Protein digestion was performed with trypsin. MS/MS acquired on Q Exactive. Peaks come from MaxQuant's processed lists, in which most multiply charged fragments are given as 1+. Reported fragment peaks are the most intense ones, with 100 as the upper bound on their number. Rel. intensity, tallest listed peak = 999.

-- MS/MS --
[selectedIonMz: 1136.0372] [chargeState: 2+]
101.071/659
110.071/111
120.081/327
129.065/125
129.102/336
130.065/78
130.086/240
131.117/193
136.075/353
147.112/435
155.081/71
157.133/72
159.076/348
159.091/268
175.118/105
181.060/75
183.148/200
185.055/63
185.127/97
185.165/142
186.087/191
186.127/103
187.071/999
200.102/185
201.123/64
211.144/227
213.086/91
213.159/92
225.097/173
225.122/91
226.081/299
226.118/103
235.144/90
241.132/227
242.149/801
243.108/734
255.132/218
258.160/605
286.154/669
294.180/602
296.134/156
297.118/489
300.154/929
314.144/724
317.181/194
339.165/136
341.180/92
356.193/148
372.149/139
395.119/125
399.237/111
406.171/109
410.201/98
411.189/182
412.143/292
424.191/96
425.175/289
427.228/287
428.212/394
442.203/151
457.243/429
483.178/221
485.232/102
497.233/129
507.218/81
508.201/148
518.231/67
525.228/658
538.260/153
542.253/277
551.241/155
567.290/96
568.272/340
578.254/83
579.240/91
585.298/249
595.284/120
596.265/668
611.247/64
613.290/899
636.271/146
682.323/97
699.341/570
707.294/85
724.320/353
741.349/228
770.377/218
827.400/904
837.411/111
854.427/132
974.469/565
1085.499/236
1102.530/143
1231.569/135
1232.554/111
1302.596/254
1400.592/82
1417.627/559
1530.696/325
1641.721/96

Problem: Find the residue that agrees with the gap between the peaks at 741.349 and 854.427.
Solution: Taking the difference yields 113.078, in agreement with leucine or isoleucine (L/I), residue mass 113.084.

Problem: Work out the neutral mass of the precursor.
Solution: The value is 2270.060 Da, the product of (m/z − 1.00728) and 2.

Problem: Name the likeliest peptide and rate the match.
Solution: DALQNAQIDAEQFGANQYFK (prob. 0.99)

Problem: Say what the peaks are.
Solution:
- 147.112: y1
- 294.180: y2
- 457.243: y3
- 585.298: y4
- 699.341: y5
- 770.377: y6
- 827.400: y7
- 974.469: y8
- 1102.530: y9
- 1231.569: y10
- 1302.596: y11
- 1417.627: y12
- 187.071: b2
- 300.154: b3
- 428.212: b4
- 542.253: b5
- 613.290: b6
- 741.349: b7
- 854.427: b8
- 129.102: y1-H2O
- 130.086: y1-NH3
- 567.290: y4-H2O
- 568.272: y4-NH3
- 682.323: y5-NH3
- 1085.499: y9-NH3
- 1400.592: y12-NH3
- 410.201: b4-H2O
- 411.189: b4-NH3
- 525.228: b5-NH3
- 595.284: b6-H2O
- 596.265: b6-NH3
- 724.320: b7-NH3
- 837.411: b8-NH3
- 159.076: a2
- 129.065: int GA
- 157.133: int AL-CO
- 185.127: int AL
- 186.087: int NA
- 200.102: int AQ
- 242.149: int LQ
- 243.108: int QN
- 314.144: int QNA
- 356.193: int LQN
- 406.171: int NQY
- 427.228: int ALQN
- 442.203: int QNAQ
- 101.071: immonium Q
- 120.081: immonium F
- 136.075: immonium Y